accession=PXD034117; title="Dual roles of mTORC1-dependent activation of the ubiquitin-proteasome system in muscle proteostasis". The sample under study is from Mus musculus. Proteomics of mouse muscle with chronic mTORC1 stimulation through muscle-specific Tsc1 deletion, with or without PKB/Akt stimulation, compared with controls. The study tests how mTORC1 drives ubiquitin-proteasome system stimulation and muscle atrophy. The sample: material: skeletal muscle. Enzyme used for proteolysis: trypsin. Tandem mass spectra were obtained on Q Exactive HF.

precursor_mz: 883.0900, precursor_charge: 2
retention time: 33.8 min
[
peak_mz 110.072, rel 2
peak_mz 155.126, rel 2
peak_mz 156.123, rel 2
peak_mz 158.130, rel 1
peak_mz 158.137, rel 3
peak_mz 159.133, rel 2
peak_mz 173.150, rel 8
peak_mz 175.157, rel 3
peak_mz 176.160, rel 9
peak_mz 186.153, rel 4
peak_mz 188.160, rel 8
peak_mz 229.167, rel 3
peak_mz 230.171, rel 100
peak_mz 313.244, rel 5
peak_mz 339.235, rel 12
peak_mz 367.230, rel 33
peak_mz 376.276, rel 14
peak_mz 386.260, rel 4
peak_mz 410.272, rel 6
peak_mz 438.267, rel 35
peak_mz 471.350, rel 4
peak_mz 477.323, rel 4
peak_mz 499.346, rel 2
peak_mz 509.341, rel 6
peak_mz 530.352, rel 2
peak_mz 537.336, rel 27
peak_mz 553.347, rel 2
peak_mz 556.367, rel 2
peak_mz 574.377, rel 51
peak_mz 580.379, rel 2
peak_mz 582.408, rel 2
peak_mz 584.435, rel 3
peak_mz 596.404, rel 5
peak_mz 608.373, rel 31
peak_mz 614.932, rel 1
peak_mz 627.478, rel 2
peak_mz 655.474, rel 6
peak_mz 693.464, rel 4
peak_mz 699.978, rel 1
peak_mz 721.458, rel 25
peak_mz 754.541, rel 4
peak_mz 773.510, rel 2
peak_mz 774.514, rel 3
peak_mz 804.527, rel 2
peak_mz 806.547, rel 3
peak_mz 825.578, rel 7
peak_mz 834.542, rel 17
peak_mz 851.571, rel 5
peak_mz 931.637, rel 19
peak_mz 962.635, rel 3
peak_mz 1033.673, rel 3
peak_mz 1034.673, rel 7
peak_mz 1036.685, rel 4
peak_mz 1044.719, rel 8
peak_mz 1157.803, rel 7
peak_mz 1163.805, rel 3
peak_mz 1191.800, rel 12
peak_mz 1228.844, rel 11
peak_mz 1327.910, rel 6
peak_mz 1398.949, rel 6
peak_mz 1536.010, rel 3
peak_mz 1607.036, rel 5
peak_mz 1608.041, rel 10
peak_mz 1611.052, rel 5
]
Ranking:
  [TMT6plex]-HAVALLK[TMT6plex]PTK[TMT6plex], 99%
Mods: a TMT 6/10/11-plex tag on the N-terminus, a TMT 6/10/11-plex tag on K7 and a TMT 6/10/11-plex tag on K10; Elemental formula: C74[13C]12H148N17[15N]3O18; Matched intensity: 78%; Bonds covered: 9 of 9; Protein: Ubiquinone biosynthesis monooxygenase COQ6, mitochondrial (Coq6, Q8R1S0); Protein positions: 324-333; Organism: Mus musculus; Stretches of unproven order: none
Fragment matches: 110.07: H immonium, 230.17: tag ion, 339.24: a1, 367.23: b1, 376.28: y1, 410.27: a2, 438.27: b2, 471.35: LK[TMT6plex] internal, 477.32: y2, 509.34: a3, 537.34: b3, 556.37: y3-H2O, 574.38: y3, 580.38: a4, 584.44: LLK[TMT6plex] internal, 596.40: b7++, 608.37: b4, 655.47: ALLK[TMT6plex] internal, 693.46: a5, 699.98: y9++, 721.46: b5, 806.55: a6, 834.54: b6, 931.64: y4, 1044.72: y5, 1157.80: y6, 1163.81: a7, 1191.80: b7, 1228.84: y7, 1327.91: y8, 1398.95: y9